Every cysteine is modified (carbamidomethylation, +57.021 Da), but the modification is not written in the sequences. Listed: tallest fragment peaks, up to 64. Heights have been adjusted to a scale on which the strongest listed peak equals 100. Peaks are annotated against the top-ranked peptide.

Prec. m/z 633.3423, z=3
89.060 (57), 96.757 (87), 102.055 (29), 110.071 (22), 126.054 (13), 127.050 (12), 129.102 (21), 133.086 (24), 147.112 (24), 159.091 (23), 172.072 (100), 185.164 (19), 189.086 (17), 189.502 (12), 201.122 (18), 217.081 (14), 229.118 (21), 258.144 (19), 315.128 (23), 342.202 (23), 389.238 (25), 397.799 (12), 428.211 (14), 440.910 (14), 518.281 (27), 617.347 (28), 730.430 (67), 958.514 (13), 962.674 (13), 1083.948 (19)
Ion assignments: 147.112 y1 +K, 389.238 y3 +LE, 518.281 y4 +E, 617.347 y5 +V, 730.430 y6 +L, 172.072 b2 +GN, 129.102 y1-H2O, 258.144 y2-H2O, 315.128 internal AEN, 342.202 internal IVE, 428.211 internal NIAE, 102.055 imm. E
Proposed peptides:
1. GNIAENIVEEVLVELEK	0.90
Modifications: none
Chemical formula: C83H140N20O30
Monoisotopic mass: 1897.0044 Da
Mass error: +0.3 ppm
Matched intensity: 49%
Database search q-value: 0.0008
Precursor neutral mass: 1897.005 Da
Order taken from the database: G1-N2, I3-V11, L15-E16

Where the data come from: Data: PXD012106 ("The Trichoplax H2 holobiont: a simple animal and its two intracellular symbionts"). Material from Trichoplax sp. H2 was analysed. The protein sample was treated with trypsin for digestion. Precursors were fragmented using HCD; instrument: Q Exactive.